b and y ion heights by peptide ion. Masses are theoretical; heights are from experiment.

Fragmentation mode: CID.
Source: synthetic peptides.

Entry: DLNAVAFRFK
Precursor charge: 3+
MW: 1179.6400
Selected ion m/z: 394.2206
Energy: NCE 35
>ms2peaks
147.113 | 1 y1; 225.645 | 1 y3 2+; 229.118 | 10 b2;
294.181 | 1 y2; 299.179 | 1 y4 2+; 334.698 | 6 y5 2+;
343.161 | 1 b3; 384.232 | 8 y6 2+; 414.198 | 1 b4;
419.750 | 15 y7 2+; 444.240 | 1 b8 2+; 450.282 | 1 y3;
476.772 | 100 y8 2+; 517.775 | 3 b9 2+; 533.314 | 1 y9 2+;
584.304 | 1 b6; 597.351 | 1 y4; 668.388 | 1 y5;
731.372 | 1 b7; 767.456 | 1 y6; 838.493 | 1 y7;
887.473 | 1 b8

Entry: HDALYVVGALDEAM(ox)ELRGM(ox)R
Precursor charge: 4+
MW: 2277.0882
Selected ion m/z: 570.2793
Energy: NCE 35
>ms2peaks
175.119 | 1 y1; 179.097 | 1 y4 3+; 190.092 | 1 y3 2+;
219.111 | 1 b4 2+; 253.093 | 1 b2; 268.142 | 2 y4 2+;
300.642 | 1 b5 2+; 322.154 | 1 y2; 324.130 | 4 b3;
324.684 | 4 y5 2+; 350.177 | 13 b6 2+; 375.511 | 2 y9 3+;
379.176 | 2 y3; 389.205 | 3 y6 2+; 399.711 | 18 b7 2+;
413.853 | 3 y10 3+; 428.222 | 29 b8 2+; 437.214 | 4 b4;
451.548 | 10 y11 3+; 462.723 | 8 y7 2+; 463.740 | 21 b9 2+;
475.227 | 10 y12 3+; 494.234 | 23 y13 3+; 498.242 | 11 y8 2+;
520.282 | 21 b10 2+; 527.257 | 35 y14 3+; 535.277 | 7 y4;
560.280 | 11 y15 3+; 562.763 | 17 y9 2+; 577.796 | 1 b11 2+;
600.278 | 17 b5; 620.276 | 69 y10 2+; 642.317 | 6 b12 2+;
648.361 | 5 y5; 652.329 | 5 y17 3+; 652.988 | 3 b18 3+;
676.818 | 38 y11 2+; 677.836 | 15 b13 2+; 699.346 | 39 b6;
712.337 | 21 y12 2+; 714.350 | 2 y19 3+; 740.848 | 100 y13 2+;
751.353 | 3 b14 2+; 777.404 | 2 y6; 790.382 | 20 y14 2+;
798.414 | 10 b7; 855.436 | 5 b8; 872.417 | 4 b16 2+;
921.448 | 1 y16 2+; 924.439 | 1 y7; 926.473 | 10 b9;
950.467 | 1 b17 2+; 977.990 | 1 y17 2+; 978.978 | 1 b18 2+;
995.476 | 1 y8; 1013.508 | 1 y18 2+; 1039.557 | 1 b10;
1052.495 | 1 b19 2+; 1071.022 | 1 y19 2+; 1154.584 | 1 b11

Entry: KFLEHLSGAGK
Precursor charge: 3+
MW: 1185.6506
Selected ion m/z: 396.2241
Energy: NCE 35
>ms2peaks
138.089 | 1 y3 2+; 147.113 | 2 y1; 195.131 | 1 b3 2+;
204.134 | 2 y2; 210.116 | 1 y5 2+; 266.658 | 8 y6 2+;
275.171 | 1 y3; 276.171 | 1 b2; 328.182 | 14 b5 2+;
332.193 | 11 y4; 335.188 | 10 y7 2+; 384.724 | 75 b6 2+;
389.255 | 1 b3; 399.709 | 2 y8 2+; 419.225 | 49 y5;
428.240 | 4 b7 2+; 456.251 | 19 y9 2+; 456.751 | 12 b8 2+;
492.269 | 3 b9 2+; 518.297 | 3 b4; 520.780 | 24 b10 2+;
529.785 | 100 y10 2+; 532.309 | 26 y6; 655.356 | 14 b5;
669.368 | 4 y7; 768.440 | 1 b6; 798.410 | 4 y8;
855.472 | 1 b7; 911.495 | 1 y9; 912.494 | 1 b8

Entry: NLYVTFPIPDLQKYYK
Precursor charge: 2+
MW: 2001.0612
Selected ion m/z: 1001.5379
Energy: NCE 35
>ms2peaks
310.176 | 1 y2; 391.198 | 12 b3; 473.239 | 3 y3;
490.266 | 4 b4; 584.324 | 1 y9 2+; 591.314 | 4 b5;
601.334 | 2 y4; 632.850 | 3 y10 2+; 706.385 | 3 y11 2+;
729.393 | 2 y5; 738.382 | 7 b6; 756.909 | 6 y12 2+;
806.443 | 9 y13 2+; 835.435 | 2 b7; 842.477 | 9 y6;
846.953 | 1 b14 2+; 887.974 | 19 y14 2+; 928.485 | 2 b15 2+;
948.519 | 2 b8; 957.504 | 3 y7; 1045.572 | 1 b9;
1054.557 | 28 y8; 1160.599 | 1 b10; 1167.641 | 3 y9;
1264.694 | 100 y10; 1273.683 | 1 b11; 1401.741 | 1 b12;
1411.762 | 20 y11; 1512.810 | 23 y12; 1529.836 | 1 b13;
1611.878 | 6 y13; 1692.900 | 2 b14; 1774.941 | 1 y14;
1855.963 | 2 b15

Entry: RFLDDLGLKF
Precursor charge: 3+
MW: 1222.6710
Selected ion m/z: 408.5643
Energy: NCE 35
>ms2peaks
166.086 | 16 y1; 204.136 | 1 y3 2+; 209.134 | 1 b3 2+;
232.647 | 6 y4 2+; 289.189 | 10 y5 2+; 294.181 | 11 y2;
304.177 | 1 b2; 324.161 | 3 b5 2+; 346.703 | 4 y6 2+;
380.703 | 89 b6 2+; 409.214 | 1 b7 2+; 417.261 | 2 b3;
460.758 | 1 y8 2+; 464.287 | 100 y4; 529.803 | 35 b9 2+;
532.288 | 3 b4; 534.292 | 2 y9 2+; 577.371 | 2 y5;
647.315 | 46 b5; 692.398 | 1 y6; 760.399 | 1 b6;
817.420 | 1 b7; 930.504 | 5 b8

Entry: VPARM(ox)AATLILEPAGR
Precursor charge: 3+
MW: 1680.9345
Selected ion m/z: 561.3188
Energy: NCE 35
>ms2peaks
175.119 | 1 y1; 197.128 | 1 b2; 200.619 | 1 y4 2+;
232.140 | 1 y2; 265.140 | 1 y5 2+; 268.166 | 1 b3;
286.155 | 1 b5 2+; 303.178 | 1 y3; 321.673 | 3 b6 2+;
321.682 | 3 y6 2+; 357.192 | 3 b7 2+; 378.224 | 4 y7 2+;
400.230 | 42 y4; 407.716 | 2 b8 2+; 424.267 | 1 b4;
434.766 | 2 y8 2+; 464.258 | 28 b9 2+; 485.290 | 2 y9 2+;
520.800 | 44 b10 2+; 520.809 | 44 y10 2+; 529.273 | 44 y5;
556.327 | 3 y11 2+; 571.302 | 1 b5; 577.342 | 34 b11 2+;
629.845 | 1 y12 2+; 642.339 | 100 b6; 642.357 | 100 y6;
690.389 | 2 b13 2+; 713.376 | 2 b7; 725.908 | 1 b14 2+;
743.414 | 1 y14 2+; 754.419 | 1 b15 2+; 755.441 | 14 y7;
791.940 | 2 y15 2+; 814.424 | 2 b8; 868.525 | 2 y8;
927.508 | 5 b9; 969.573 | 1 y9; 1040.592 | 3 b10;
1040.610 | 3 y10; 1153.676 | 1 b11; 1282.719 | 1 b12

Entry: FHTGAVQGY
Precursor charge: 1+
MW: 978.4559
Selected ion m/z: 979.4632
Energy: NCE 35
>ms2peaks
285.135 | 6 b2; 367.161 | 10 y3; 386.182 | 9 b3;
443.204 | 3 b4; 466.230 | 10 y4; 514.241 | 32 b5;
537.267 | 3 y5; 594.288 | 13 y6; 613.309 | 89 b6;
695.336 | 54 y7; 741.368 | 100 b7; 798.389 | 76 b8;
832.395 | 12 y8

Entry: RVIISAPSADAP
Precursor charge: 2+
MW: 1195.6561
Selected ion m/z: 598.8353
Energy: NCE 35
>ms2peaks
187.108 | 2 y2; 256.177 | 1 b2; 302.135 | 1 y3;
369.237 | 4 b7 2+; 369.261 | 4 b3; 373.172 | 1 y4;
412.753 | 1 b8 2+; 448.272 | 1 b9 2+; 460.204 | 1 y5;
482.345 | 13 b4; 505.785 | 18 b10 2+; 541.304 | 100 b11 2+;
557.257 | 18 y6; 569.377 | 4 b5; 628.294 | 3 y7;
640.414 | 29 b6; 715.326 | 5 y8; 737.467 | 1 b7;
824.499 | 2 b8; 828.410 | 3 y9; 895.536 | 4 b9;
941.494 | 1 y10; 1010.563 | 9 b10; 1040.562 | 1 y11;
1081.600 | 62 b11

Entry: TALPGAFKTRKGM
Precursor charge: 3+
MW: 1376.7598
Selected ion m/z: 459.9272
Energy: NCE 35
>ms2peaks
150.058 | 1 y1; 168.091 | 1 y3 2+; 173.092 | 15 b2;
207.080 | 1 y2; 246.142 | 1 y4 2+; 286.176 | 8 b3;
296.665 | 1 y5 2+; 335.175 | 1 y3; 360.713 | 1 y6 2+;
383.229 | 1 b4; 434.247 | 1 y7 2+; 440.250 | 1 b5;
444.253 | 1 b9 2+; 469.766 | 1 y8 2+; 491.276 | 1 y4;
498.276 | 3 y9 2+; 511.287 | 1 b6; 522.303 | 1 b10 2+;
546.803 | 100 y10 2+; 586.351 | 1 b11 2+; 592.324 | 1 y5;
603.345 | 80 y11 2+; 614.862 | 1 b12 2+; 638.863 | 12 y12 2+;
658.356 | 1 b7; 720.419 | 1 y6; 867.487 | 1 y7;
1092.598 | 1 y10